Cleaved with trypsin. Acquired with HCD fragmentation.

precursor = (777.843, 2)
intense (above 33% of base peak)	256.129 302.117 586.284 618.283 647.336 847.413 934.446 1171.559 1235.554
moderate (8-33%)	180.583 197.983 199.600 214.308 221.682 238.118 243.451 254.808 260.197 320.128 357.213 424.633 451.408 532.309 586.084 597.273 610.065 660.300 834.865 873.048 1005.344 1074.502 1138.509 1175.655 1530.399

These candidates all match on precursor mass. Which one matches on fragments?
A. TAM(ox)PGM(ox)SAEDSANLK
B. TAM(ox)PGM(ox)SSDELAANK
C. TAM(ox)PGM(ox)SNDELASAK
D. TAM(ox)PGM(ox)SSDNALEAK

Select A (TAM(ox)PGM(ox)SAEDSANLK). b and y ions with a match: 9 for A, 6 for B, 6 for C and 6 for D.

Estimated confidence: 99%
Fragment annotation: 256.129 b3-CH4SO, 260.197 y2, 302.117 b3-H2O, 320.128 b3, 357.213 y3-NH3, 532.309 y5, 586.284 y12-CH4SO(2+), 618.283 y12(2+), 647.336 y6, 847.413 y8, 934.446 y9, 1074.502 y11-CH4SO, 1138.509 y11, 1171.559 y12-CH4SO, 1235.554 y12